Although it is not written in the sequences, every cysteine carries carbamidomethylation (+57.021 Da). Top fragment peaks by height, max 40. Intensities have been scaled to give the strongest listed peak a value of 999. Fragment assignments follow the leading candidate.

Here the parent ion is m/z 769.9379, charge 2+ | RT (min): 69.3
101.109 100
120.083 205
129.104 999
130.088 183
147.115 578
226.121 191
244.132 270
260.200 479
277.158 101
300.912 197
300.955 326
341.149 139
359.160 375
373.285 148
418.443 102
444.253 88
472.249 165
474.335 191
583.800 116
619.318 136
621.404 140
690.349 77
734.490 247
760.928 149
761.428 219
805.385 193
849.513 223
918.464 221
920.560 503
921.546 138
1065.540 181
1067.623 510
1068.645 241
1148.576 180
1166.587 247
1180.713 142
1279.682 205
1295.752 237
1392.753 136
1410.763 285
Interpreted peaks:
a1 101.109
immonium F 120.083
y1-18 129.104
y1-17 130.088
y1 147.115
b2-18 226.121
b2 244.132
y2 260.200
b3-18 341.149
b3 359.160
y3 373.285
a4 444.253
b4 472.249
y4 474.335
b10(2+) 583.800
b5 619.318
y5 621.404
b6 690.349
y6 734.490
precursor-18(2+) 760.928
precursor-17(2+) 761.428
b7 805.385
y7 849.513
b8 918.464
y8 920.560
b9 1065.540
y9 1067.623
b10-18 1148.576
b10 1166.587
y10 1180.713
b11 1279.682
y11 1295.752
b12 1392.753
y12 1410.763
Interpretation: KDDLFADLFTLLK
Probability: 99%
Mods: none
Elemental formula: C73H115N15O21
Precursor error: +14.3 ppm
Observed mass: 1537.861 Da
Order not shown by the fragments: none

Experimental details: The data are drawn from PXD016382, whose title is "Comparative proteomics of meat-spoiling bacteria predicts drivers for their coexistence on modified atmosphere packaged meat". Recorded for this sample: material: bacterial cells; medium: meat simulation medium; time: exponential growth phase. Enzyme used for proteolysis: trypsin. Setup: Q Exactive HF-X, HCD.